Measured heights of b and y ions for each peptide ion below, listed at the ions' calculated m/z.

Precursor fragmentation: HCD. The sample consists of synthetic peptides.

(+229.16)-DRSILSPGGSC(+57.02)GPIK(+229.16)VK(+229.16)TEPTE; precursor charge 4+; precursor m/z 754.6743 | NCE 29
1058.080=333 = y16++;901.530=333 = b6;
891.167=666 = y21+++;890.845=666 = b19+++;
829.000=333 = y11++;708.859=333 = b12++;
705.722=999 = y16+++;695.421=333 = y8++;
662.040=333 = b15+++;451.269=666 = b6++;
346.161=999 = y3

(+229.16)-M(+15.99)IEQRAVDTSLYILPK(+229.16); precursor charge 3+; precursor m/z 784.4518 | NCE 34
1163.724=60 = y8;1062.676=10 = y7;
988.075=20 = y15++;975.644=20 = y6;
940.013=60 = b14++;931.533=10 = y14++;
883.471=110 = b13++;867.012=60 = y13++;
862.560=70 = y5;826.929=210 = b12++;
745.398=130 = b11++;688.856=60 = b10++;
645.340=20 = b9++;619.332=40 = b3;
594.816=230 = b8++;586.413=240 = y3;
537.302=10 = b7++;473.328=999 = y2;
452.250=20 = b5++;377.206=20 = b1;
376.276=180 = y1;293.710=20 = y3++;
237.168=70 = y2++

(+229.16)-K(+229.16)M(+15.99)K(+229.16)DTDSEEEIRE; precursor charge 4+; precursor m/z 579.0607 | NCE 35
1107.480=285 = y9;891.405=428 = y7;
675.331=143 = y5;632.999=714 = b10+++;
589.985=285 = b9+++;546.971=143 = b8+++;
546.288=143 = y4;474.946=714 = b6+++;
417.246=999 = y3;402.921=571 = b4+++

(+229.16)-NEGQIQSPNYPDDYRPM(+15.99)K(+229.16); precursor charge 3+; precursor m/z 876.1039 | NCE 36
1687.776=143 = b13;1640.794=20 = y11;
1572.749=102 = b12;1360.669=163 = b10;
1266.635=102 = y8;1197.606=204 = b9;
1169.582=61 = y7;1077.528=20 = y16++;
1054.555=20 = y6;1003.974=122 = b15++;
986.510=632 = b7;984.988=20 = y14++;
939.528=82 = y5;928.446=41 = y13++;
899.478=693 = b6;864.417=82 = y12++;
820.901=143 = y11++;771.420=652 = b5;
715.353=41 = y9++;658.336=999 = b4;
633.821=102 = y8++;620.364=163 = y3;
530.277=204 = b3;527.781=224 = y6++;
473.256=387 = b2;470.268=918 = y5++;
376.276=184 = y1;344.213=285 = b1;
310.686=61 = y3++

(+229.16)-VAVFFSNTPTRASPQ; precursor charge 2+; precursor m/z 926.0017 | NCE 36
1522.765=190 = y14;1451.728=120 = y13;
1352.659=260 = y12;1205.591=220 = y11;
1095.604=130 = b8;1058.522=200 = y10;
994.556=120 = b7;971.490=70 = y9;
880.513=80 = b6;857.448=80 = y8;
852.967=20 = b14++;804.441=120 = b13++;
793.481=160 = b5;760.925=40 = b12++;
756.400=170 = y7;725.406=120 = b11++;
659.347=20 = y6;646.413=350 = b4;
558.299=40 = y5;499.344=699 = b3;
400.276=999 = b2;331.161=70 = y3;
329.239=769 = b1;244.129=420 = y2;
147.076=80 = y1